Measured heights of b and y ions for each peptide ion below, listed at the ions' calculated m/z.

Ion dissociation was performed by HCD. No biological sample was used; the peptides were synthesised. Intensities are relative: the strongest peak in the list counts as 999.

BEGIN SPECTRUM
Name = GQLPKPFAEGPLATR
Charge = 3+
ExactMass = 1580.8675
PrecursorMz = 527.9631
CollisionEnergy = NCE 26
m/z | Int. | Ion
175.119 | 20 | y1
186.087 | 929 | b2
276.167 | 70 | y2
279.174 | 340 | y5^2
299.171 | 220 | b3
307.685 | 170 | y6^2
347.204 | 210 | y3
372.206 | 10 | y7^2
420.242 | 10 | b8^2
460.288 | 150 | y4
484.764 | 20 | b9^2
529.785 | 320 | y10^2
557.341 | 360 | y5
593.833 | 170 | y11^2
614.362 | 380 | y6
642.359 | 999 | y12^2
698.901 | 649 | y13^2
743.405 | 160 | y7
762.930 | 20 | y14^2
768.440 | 30 | b7
814.442 | 60 | y8
839.477 | 60 | b8
961.510 | 20 | y9
968.520 | 70 | b9
1025.542 | 80 | b10
1058.563 | 410 | y10
1186.658 | 10 | y11
END SPECTRUM

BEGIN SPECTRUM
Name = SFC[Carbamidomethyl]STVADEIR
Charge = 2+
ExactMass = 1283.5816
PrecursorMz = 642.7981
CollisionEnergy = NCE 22
m/z | Int. | Ion
175.119 | 70 | y1
235.108 | 260 | b2
288.203 | 70 | y2
395.138 | 320 | b3
417.246 | 60 | y3
482.170 | 50 | b4
525.748 | 999 | y9^2
532.273 | 190 | y4
583.218 | 50 | b5
599.282 | 60 | y10^2
603.310 | 649 | y5
682.286 | 70 | b6
702.378 | 370 | y6
753.324 | 30 | b7
803.426 | 300 | y7
868.351 | 10 | b8
890.458 | 629 | y8
997.393 | 20 | b9
1050.488 | 460 | y9
1110.477 | 10 | b10
END SPECTRUM

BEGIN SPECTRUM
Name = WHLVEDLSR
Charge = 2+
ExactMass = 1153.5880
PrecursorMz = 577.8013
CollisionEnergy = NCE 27
m/z | Int. | Ion
175.119 | 40 | y1
262.151 | 10 | y2
324.146 | 999 | b2
375.235 | 150 | y3
437.230 | 300 | b3
484.762 | 789 | y8^2
490.262 | 70 | y4
536.298 | 50 | b4
619.305 | 150 | y5
665.341 | 10 | b5
718.373 | 420 | y6
780.367 | 30 | b6
831.457 | 959 | y7
968.516 | 40 | y8
END SPECTRUM

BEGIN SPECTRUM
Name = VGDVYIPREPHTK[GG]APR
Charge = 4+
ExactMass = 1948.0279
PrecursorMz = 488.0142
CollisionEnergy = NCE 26
m/z | Int. | Ion
157.097 | 50 | b2
272.124 | 60 | b3
343.701 | 10 | y5^2
434.906 | 10 | y10^3
460.757 | 210 | y7^2
472.600 | 10 | y11^3
526.955 | 100 | y12^3
559.978 | 130 | y13^3
585.347 | 10 | y4
592.313 | 20 | b15^3
598.320 | 260 | y14^3
617.327 | 999 | y15^3
651.855 | 260 | y10^2
686.394 | 30 | y5
708.397 | 80 | y11^2
789.929 | 170 | y12^2
839.463 | 20 | y13^2
END SPECTRUM

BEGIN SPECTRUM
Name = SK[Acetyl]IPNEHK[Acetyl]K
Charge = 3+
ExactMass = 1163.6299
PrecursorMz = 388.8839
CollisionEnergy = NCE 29
m/z | Int. | Ion
147.113 | 40 | y1
227.642 | 20 | y3^2
258.145 | 350 | b2
317.218 | 110 | y2
349.185 | 30 | y5^2
371.229 | 90 | b3
397.711 | 999 | y6^2
583.320 | 80 | y4
697.363 | 200 | y5
794.416 | 320 | y6
END SPECTRUM

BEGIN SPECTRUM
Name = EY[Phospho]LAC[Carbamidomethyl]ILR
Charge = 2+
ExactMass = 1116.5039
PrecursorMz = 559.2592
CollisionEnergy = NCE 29
m/z | Int. | Ion
175.119 | 250 | y1
288.203 | 579 | y2
373.080 | 180 | b2
373.223 | 50 | y6^2
401.287 | 480 | y3
486.164 | 50 | b3
557.201 | 20 | b4
561.318 | 999 | y4
632.355 | 949 | y5
745.439 | 609 | y6
988.469 | 70 | y7
END SPECTRUM